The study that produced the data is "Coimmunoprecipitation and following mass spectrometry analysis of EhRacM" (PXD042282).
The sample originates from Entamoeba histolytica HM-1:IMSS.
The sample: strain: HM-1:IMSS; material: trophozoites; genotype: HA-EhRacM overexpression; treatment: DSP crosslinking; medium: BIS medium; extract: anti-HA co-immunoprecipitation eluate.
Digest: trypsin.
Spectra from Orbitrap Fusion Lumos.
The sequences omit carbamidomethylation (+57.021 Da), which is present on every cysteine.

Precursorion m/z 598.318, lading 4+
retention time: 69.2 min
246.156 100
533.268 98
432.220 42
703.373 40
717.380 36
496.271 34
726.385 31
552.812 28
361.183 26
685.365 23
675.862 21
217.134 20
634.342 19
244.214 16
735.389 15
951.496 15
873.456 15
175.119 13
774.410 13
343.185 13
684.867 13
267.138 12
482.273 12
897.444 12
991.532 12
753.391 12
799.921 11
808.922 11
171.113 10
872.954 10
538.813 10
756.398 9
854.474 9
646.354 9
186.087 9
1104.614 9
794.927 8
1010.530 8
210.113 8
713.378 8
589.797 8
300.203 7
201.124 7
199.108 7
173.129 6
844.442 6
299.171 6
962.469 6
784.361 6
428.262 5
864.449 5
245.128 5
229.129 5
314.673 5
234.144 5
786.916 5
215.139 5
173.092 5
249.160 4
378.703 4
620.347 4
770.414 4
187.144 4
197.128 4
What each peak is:
246.156	y2
533.268	y5
432.220	y4
703.373	y7
496.271	b8²⁺
726.385	b12-H2O²⁺
552.812	b9²⁺
361.183	y3
685.365	y7-H2O
675.862	b11-H2O²⁺
634.342	b10²⁺
735.389	b12²⁺
873.456	b15²⁺ isotope
175.119	y1
774.410	y8
343.185	y7-H2O²⁺
684.867	b11²⁺
267.138	y5²⁺
991.532	b8
799.921	b13-H2O²⁺
808.922	b13²⁺
171.113	internal GL
872.954	b15²⁺
756.398	y8-H2O
854.474	b7
646.354	y6
1104.614	b9
844.442	b14²⁺
864.449	b15-NH3²⁺
229.129	y2-NH3
314.673	y6-H2O²⁺
215.139	internal LT
173.092	internal TA
378.703	y8-H2O²⁺
187.144	internal LT-CO
197.128	internal LT-H2O
Best match: KIQQIDQHIYTTFAGLTADAR [99%]
Elemental formula: C106H168N30O33; Intensity explained: 73%; Cleavages seen: 14 of 20; Observed mass: 2389.243 Da